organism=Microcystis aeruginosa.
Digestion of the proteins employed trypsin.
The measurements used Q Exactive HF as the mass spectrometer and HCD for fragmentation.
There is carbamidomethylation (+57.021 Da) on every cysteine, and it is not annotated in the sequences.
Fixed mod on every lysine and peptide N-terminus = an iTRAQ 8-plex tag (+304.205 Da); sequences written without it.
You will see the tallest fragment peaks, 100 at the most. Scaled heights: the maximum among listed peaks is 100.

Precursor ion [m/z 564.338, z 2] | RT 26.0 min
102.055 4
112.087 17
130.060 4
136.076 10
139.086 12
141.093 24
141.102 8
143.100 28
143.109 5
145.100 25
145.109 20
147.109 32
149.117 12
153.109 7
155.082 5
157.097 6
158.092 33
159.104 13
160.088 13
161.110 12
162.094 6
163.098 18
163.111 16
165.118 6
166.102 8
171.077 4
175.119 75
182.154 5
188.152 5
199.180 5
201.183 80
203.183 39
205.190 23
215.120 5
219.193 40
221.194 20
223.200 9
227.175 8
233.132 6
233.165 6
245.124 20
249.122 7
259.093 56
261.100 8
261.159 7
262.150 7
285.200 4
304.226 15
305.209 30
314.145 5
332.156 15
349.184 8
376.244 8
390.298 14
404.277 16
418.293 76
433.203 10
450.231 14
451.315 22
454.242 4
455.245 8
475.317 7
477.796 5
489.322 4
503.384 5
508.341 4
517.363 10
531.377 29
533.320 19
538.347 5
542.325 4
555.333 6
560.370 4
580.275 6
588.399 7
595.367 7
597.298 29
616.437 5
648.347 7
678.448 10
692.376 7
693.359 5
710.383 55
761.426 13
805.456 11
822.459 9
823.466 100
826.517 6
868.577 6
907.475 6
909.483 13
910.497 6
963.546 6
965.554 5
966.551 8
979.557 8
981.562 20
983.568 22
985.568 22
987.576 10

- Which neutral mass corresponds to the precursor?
  1126.661 Da, calculated as (m/z − 1.00728) × 2.

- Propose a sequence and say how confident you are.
  1) LLFTSSR, probability 99%

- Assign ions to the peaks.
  [(112.087, "imm. R-17"), (158.092, "y1-17"), (175.119, "y1"), (245.124, "y2-17"), (262.150, "y2"), (332.156, "y3-17"), (349.184, "y3"), (390.298, "a1"), (418.293, "b1"), (433.203, "y4-17"), (450.231, "y4"), (503.384, "a2"), (531.377, "b2"), (555.333, "parent-18^2"), (580.275, "y5-17"), (597.298, "y5"), (678.448, "b3"), (692.376, "y6-18"), (693.359, "y6-17"), (710.383, "y6")]

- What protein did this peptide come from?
  Fibrillin (MAE_02840, B0JMU2), residues 57 to 63.